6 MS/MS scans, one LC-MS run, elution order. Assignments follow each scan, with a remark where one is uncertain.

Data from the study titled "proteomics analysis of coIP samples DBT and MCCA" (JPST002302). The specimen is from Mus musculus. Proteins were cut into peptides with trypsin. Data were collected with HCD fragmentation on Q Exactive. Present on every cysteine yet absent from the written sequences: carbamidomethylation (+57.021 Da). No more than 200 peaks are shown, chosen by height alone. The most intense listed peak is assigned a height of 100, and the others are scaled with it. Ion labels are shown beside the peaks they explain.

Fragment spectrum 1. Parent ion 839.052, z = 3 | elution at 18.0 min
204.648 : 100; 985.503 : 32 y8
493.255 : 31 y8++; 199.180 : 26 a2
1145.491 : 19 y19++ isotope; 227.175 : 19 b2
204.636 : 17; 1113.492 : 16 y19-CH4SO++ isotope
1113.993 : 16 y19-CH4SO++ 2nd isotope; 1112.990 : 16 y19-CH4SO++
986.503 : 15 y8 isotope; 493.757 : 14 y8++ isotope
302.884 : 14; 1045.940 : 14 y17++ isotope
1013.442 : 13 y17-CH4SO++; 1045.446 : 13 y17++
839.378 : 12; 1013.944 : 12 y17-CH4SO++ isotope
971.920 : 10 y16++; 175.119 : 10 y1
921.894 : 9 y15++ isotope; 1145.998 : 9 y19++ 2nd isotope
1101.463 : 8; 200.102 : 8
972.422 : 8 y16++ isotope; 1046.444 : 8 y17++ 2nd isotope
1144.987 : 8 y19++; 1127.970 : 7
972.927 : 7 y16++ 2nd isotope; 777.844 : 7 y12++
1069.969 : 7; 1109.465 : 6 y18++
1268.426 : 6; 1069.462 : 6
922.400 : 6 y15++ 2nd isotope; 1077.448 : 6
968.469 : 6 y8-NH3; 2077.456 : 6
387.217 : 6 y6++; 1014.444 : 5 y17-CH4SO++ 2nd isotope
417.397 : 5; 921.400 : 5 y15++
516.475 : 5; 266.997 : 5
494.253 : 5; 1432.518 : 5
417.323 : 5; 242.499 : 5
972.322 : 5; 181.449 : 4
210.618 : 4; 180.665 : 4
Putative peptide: ILAQM[+15.9949]TGTEYM[+31.9898]QDPDEEALRR
Estimated probability: 40%

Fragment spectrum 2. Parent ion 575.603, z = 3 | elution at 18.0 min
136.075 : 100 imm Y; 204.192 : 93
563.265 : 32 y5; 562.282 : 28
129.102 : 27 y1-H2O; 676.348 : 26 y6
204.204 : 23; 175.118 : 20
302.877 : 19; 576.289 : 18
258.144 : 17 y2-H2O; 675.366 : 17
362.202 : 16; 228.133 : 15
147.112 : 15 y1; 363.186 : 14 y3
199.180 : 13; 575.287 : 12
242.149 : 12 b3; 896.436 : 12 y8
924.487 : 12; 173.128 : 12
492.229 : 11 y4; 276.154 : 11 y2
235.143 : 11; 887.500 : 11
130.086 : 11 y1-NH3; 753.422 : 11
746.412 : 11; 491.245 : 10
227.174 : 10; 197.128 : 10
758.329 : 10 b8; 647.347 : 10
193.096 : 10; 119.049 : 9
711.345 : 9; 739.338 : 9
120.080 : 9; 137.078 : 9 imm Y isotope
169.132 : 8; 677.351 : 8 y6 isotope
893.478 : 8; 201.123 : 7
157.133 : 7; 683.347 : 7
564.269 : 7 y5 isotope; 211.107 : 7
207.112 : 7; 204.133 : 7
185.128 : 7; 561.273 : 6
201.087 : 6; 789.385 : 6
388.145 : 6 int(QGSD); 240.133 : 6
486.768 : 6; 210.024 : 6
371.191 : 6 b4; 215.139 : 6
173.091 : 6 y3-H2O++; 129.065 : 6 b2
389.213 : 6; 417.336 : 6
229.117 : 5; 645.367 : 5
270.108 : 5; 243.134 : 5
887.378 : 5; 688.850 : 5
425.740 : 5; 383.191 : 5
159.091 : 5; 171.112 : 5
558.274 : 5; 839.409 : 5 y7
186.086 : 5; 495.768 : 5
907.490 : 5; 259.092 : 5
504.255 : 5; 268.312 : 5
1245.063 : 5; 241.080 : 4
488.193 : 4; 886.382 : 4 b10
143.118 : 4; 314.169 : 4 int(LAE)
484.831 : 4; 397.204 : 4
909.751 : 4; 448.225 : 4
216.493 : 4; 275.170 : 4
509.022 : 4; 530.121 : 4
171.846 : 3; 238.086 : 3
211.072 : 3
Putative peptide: AGLEQGSDAGYLAESQ[+0.9840]K
Estimated probability: 95%
Elemental formula: C72H113N19O30
Order taken from the database: A1-G2, Q5-D8

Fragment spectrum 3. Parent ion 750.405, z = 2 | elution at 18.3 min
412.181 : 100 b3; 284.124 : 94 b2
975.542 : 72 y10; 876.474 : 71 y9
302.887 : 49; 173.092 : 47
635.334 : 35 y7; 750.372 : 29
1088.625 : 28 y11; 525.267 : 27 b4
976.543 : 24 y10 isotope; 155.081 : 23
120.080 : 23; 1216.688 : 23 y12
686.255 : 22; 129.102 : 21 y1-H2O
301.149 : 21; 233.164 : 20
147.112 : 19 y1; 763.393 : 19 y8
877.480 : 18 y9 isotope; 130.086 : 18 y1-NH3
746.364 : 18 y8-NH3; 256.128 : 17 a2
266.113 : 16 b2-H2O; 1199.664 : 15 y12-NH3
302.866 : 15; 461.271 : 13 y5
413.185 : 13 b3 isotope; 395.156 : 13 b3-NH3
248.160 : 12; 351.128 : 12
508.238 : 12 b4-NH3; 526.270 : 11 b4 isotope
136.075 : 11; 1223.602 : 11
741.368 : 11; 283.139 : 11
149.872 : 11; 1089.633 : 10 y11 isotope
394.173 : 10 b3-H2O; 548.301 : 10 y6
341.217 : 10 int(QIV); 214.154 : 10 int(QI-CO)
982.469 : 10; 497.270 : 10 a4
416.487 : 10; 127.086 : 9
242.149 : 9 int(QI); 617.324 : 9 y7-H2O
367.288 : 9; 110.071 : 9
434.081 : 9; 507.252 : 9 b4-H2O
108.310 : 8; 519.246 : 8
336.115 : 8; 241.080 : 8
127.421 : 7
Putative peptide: [+26.0157]-EQQIVIQSSGGLSK
Estimated probability: 75%

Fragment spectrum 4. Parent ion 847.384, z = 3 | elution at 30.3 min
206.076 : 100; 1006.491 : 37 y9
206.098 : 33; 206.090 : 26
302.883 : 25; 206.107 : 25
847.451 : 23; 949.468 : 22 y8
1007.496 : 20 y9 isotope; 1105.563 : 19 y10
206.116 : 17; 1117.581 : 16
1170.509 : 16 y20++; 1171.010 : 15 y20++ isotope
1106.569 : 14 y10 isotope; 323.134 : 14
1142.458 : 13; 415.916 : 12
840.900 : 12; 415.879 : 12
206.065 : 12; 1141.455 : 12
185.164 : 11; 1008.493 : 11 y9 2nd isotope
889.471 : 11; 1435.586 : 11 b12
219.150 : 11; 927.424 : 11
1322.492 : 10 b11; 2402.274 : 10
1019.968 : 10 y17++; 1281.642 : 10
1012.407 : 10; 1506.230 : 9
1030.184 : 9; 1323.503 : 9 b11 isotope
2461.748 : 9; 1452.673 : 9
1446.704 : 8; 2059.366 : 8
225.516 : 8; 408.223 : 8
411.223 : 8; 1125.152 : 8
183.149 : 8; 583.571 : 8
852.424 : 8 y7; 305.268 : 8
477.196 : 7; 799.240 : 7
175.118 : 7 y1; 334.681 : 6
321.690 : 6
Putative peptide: VTGDEWGDNYYLVGPYTEQGVR with a sodium ion in place of a proton (+21.982 Da); the site is not settled
Estimated probability: 40%

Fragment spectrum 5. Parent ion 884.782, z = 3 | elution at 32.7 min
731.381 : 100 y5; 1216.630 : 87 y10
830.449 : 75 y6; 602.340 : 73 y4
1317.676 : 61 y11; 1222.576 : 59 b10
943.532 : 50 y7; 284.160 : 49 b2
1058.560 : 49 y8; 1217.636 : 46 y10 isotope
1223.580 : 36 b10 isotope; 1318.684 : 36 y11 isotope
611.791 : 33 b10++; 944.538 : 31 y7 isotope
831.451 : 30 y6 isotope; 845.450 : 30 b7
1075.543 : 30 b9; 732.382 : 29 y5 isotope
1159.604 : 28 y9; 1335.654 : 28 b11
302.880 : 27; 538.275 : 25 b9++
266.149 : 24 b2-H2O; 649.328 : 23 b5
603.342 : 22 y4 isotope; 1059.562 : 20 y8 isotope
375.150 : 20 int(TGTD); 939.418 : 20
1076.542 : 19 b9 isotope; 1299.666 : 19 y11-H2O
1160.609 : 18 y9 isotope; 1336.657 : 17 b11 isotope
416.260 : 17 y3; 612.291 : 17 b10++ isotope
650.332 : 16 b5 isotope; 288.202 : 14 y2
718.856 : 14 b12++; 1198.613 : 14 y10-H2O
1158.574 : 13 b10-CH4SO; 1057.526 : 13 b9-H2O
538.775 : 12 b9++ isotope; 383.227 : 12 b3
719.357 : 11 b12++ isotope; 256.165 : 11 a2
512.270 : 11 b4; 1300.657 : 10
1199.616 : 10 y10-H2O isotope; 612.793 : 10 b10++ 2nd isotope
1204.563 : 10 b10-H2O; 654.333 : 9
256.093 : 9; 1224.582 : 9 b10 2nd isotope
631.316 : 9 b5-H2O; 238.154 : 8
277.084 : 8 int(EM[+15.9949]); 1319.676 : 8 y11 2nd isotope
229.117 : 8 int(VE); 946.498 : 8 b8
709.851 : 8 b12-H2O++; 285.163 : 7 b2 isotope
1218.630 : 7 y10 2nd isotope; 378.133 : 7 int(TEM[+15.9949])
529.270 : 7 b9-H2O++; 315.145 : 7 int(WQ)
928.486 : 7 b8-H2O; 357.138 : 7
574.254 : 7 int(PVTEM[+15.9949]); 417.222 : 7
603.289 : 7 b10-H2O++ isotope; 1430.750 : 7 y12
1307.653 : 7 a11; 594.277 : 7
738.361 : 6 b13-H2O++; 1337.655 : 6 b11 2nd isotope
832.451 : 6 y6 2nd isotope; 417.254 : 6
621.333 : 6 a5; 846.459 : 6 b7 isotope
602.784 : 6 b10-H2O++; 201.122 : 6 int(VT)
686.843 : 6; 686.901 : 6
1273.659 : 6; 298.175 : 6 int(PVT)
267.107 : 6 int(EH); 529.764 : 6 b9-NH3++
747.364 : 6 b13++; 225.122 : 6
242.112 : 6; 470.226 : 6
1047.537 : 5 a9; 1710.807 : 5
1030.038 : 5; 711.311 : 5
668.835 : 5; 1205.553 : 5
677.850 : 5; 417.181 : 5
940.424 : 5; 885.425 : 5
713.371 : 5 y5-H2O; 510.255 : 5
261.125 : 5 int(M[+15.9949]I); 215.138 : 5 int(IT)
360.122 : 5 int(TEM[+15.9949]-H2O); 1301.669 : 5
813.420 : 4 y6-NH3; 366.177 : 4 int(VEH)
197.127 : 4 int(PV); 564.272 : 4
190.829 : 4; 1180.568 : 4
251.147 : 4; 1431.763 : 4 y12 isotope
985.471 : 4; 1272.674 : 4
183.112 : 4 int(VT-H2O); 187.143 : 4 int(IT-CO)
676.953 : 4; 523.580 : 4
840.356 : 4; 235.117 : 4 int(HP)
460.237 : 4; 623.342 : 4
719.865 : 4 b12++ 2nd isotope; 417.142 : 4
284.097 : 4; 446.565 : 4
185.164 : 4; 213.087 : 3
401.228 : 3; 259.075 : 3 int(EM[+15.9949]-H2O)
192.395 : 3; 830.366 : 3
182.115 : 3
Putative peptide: [+42.0106]-LQVEHPVTEM[+15.9949]ITGTDLVEWQLR
Estimated probability: 80%

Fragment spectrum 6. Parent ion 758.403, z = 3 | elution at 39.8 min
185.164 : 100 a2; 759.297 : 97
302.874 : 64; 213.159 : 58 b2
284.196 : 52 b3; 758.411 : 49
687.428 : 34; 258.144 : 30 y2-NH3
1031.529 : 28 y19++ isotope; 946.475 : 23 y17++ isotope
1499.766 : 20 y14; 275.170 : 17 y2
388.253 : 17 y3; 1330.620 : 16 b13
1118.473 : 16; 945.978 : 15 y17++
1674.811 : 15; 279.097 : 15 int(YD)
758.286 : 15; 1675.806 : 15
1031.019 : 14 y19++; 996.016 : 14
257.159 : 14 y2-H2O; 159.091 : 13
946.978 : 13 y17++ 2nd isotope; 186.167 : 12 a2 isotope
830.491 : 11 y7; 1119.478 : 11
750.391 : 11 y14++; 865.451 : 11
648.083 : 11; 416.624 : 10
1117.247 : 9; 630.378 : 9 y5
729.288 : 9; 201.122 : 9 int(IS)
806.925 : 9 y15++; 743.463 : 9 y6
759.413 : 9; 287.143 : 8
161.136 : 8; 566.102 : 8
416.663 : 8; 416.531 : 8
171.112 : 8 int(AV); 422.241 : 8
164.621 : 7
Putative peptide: VIAVYDLGGGTFDISILEIQK plus a sodium ion in place of a proton (+21.982 Da), site not determined
Estimated probability: 90%